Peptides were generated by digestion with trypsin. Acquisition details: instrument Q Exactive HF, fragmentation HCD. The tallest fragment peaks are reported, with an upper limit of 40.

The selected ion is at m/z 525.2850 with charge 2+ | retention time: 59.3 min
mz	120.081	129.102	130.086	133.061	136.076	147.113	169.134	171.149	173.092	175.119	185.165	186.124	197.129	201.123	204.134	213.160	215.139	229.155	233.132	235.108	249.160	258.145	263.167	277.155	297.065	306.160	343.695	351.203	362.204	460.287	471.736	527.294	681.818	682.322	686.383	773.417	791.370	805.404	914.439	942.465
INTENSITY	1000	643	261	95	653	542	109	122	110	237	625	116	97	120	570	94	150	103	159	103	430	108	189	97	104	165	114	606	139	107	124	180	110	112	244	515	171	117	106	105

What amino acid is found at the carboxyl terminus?
Arginine (R)

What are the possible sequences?
YISPEIATR (prob. 98%)

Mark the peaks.
Y immonium at 136.08 | y7 at 773.42 | a2 at 249.16 | y6 at 686.38 | y1 at 175.12 | y6++ at 343.70 | y4 at 460.29 | b2 at 277.16

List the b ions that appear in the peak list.
b2.

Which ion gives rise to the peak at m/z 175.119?
At m/z 175.119: y1, corresponding to the last residue (R), charge 1+.

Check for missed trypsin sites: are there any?
No missed cleavages.